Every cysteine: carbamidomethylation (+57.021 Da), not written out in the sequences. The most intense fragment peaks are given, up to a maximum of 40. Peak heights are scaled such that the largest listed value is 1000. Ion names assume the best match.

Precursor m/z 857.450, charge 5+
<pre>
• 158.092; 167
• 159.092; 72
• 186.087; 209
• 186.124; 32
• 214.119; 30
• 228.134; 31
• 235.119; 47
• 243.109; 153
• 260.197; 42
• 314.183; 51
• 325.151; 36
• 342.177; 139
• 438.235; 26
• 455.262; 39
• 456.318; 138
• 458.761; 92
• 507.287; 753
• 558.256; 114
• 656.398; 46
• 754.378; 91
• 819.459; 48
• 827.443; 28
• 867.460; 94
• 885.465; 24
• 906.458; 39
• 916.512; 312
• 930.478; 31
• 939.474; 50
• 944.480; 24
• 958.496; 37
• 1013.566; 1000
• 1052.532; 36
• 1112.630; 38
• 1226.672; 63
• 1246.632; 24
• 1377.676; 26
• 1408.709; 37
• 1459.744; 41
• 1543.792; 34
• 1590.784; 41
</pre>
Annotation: {"260.197": "y(2)", "456.318": "y(4)", "656.398": "y(6)", "819.459": "y(7)", "1013.566": "y(9)", "507.287": "y(9)²⁺", "1112.630": "y(10)", "1226.672": "y(11)", "186.087": "b(2)", "243.109": "b(3)", "342.177": "b(4)", "455.262": "b(5)", "325.151": "b(4)-NH3", "438.235": "b(5)-NH3", "158.092": "a(2)", "314.183": "a(4)", "186.124": "internal VN-CO", "214.119": "internal VN", "228.134": "internal VQ", "235.119": "internal PH", "558.256": "internal PPYAE", "159.092": "imm(W)"}
Proposed peptide: NAGVLPHVQKSWYTVMGAGARGYKWAEVNVPPYAEPVIK
Match probability: 0.90
Mods: none | Calculated monoisotopic mass: 4282.2150 Da | Matched intensity: 76% | Backbone bonds with an ion: 11 of 38 | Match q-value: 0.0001 | Organism: Drosophila melanogaster

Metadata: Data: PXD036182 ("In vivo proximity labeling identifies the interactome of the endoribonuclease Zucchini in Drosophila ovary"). Origin (species): Drosophila melanogaster. Sample conditions: material: ovary; genotype: transgenic Zucchini-TurboID; treatment: bait: Zucchini-TurboID; extract: streptavidin-enriched biotinylated peptides. Enzyme: trypsin. Recorded with HCD fragmentation (instrument: Orbitrap Eclipse).